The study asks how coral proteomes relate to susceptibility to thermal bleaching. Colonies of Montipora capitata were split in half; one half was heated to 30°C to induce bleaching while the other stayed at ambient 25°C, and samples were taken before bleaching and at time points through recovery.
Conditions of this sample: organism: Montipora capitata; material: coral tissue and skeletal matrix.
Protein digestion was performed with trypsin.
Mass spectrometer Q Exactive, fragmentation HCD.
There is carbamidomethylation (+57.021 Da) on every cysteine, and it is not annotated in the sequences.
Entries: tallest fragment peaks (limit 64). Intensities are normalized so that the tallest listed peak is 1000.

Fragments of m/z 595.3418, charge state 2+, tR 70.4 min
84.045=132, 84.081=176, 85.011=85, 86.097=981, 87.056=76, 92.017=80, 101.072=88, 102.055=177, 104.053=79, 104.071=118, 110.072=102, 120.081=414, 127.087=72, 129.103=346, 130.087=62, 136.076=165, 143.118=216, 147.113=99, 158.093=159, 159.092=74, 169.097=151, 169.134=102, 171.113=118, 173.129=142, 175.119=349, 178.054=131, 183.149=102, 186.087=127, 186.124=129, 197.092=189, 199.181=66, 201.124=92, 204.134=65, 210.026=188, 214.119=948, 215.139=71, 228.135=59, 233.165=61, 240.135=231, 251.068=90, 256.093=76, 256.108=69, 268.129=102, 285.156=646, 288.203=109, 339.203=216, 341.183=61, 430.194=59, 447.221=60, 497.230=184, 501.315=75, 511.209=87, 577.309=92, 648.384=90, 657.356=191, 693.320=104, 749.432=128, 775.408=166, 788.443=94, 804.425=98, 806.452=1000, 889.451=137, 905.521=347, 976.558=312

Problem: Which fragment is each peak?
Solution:
y1 +R	175.12
y2 +I	288.20
y4 +NV	501.32
y5 +F	648.38
y6 +T	749.43
y7 +G	806.45
y8 +V	905.52
y9 +A	976.56
b2 +VN	214.12
b3 +A	285.16
y1-NH3	158.09
y7-H2O	788.44
b2-NH3	197.09
b3-NH3	268.13
a2	186.12
int(AV-CO)	143.12
int(AV)	171.11
int(NA)	186.09
int(AVG)	228.14
imm. L/I	86.10
imm. N	87.06
imm. F	120.08

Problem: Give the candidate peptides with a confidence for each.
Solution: VNAVGTFNVIR - near certain

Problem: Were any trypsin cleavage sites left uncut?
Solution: No, none.

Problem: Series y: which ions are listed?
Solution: y1, y2, y4, y5, y6, y7, y8 and y9.

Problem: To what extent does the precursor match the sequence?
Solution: Theoretical m/z 595.3380; mass error +6.3 ppm.

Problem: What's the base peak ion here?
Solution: Peak m/z 806.452 -> y7: the last 7 residues (GTFNVIR), charge 1+.